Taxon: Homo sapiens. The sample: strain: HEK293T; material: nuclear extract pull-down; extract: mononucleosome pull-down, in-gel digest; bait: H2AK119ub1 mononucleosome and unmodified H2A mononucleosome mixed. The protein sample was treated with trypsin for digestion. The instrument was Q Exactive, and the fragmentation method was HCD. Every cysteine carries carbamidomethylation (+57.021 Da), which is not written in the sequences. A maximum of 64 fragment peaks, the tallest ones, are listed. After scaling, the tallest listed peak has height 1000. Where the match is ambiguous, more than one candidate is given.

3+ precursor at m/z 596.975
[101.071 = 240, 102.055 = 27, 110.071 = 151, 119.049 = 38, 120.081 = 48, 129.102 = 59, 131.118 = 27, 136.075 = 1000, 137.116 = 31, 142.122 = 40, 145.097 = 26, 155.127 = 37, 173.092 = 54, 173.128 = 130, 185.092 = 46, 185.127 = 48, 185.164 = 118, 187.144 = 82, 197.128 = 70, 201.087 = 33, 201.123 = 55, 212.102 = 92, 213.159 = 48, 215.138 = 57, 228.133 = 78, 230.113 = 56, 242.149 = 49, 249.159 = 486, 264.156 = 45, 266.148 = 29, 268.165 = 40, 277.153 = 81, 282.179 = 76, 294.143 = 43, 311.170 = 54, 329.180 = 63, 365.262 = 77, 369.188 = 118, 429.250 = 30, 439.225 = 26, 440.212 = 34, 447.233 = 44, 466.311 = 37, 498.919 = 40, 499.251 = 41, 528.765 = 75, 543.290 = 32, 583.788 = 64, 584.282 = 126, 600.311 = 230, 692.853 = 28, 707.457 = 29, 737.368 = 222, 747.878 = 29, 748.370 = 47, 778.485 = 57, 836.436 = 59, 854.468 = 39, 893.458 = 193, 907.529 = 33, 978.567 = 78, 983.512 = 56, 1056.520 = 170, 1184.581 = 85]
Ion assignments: 185.127 = y(1) +R[Label:13C(6)15N(4)] | 282.179 = y(2) +P | 429.250 = y(3) +F | 543.290 = y(4) +N | 600.311 = y(5) +G | 737.368 = y(6) +H | 369.188 = y(6)^2+ | 836.436 = y(7) +V | 893.458 = y(8) +G | 447.233 = y(8)^2+ | 1056.520 = y(9) +Y | 528.765 = y(9)^2+ | 1184.581 = y(10) +Q | 692.853 = y(12)^2+ +TV | 277.153 = b(2) +YL | 584.282 = y(10)-NH3^2+ | 747.878 = y(13)-H2O^2+ | 748.370 = y(13)-NH3^2+ | 249.159 = a(2) | 173.128 = int. TV-CO | 201.123 = int. TV | 212.102 = int. QT-H2O | 228.133 = int. VQ | 230.113 = int. QT | 242.149 = int. LQ | 311.170 = int. QTV-H2O | 329.180 = int. QTV | 101.071 = immonium Q | 110.071 = immonium H | 120.081 = immonium F | 136.075 = immonium Y
Leading candidate: YLQTVQYGVHGNFPR[Label:13C(6)15N(4)]
Assignment confidence: 0.99
Monoisotopic mass: 1787.8983 Da; Share of listed intensity explained: 73%; Bonds covered: 12 of 14; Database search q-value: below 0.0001; Protein: Helicase-like transcription factor (HLTF, Q14527); Protein positions: 13-27; Precursor neutral mass: 1787.903 Da